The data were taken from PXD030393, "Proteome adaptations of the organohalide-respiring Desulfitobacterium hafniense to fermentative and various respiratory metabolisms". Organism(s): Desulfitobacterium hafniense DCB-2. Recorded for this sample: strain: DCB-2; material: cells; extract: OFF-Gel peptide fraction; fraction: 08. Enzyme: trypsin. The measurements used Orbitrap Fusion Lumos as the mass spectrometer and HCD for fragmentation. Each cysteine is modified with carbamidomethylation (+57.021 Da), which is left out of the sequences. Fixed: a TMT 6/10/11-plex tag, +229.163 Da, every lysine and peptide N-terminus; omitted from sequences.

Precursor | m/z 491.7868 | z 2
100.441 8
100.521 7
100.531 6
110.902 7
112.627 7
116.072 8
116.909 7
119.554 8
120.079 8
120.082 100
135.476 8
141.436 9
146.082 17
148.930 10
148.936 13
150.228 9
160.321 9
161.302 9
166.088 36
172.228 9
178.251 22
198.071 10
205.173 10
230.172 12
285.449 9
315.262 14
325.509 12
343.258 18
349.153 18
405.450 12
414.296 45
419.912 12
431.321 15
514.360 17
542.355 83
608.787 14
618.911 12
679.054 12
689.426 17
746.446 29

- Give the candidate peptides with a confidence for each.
  1. LAQFGAF, probability 98%

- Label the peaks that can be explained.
  imm. F 120.082, y1 166.088, intact tag 230.172, a1 315.262, b1 343.258, b2 414.296, a3 514.360, b3 542.355, b4 689.426, b5 746.446

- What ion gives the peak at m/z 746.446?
  m/z 746.446 is assigned as b5, that is, the first 5 residues (LAQFG), charge 1+.

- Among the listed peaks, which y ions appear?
  y1.

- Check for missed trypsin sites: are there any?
  Missed sites: 0.

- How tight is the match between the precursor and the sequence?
  Error in ppm: +10.6 (calculated m/z 491.7816).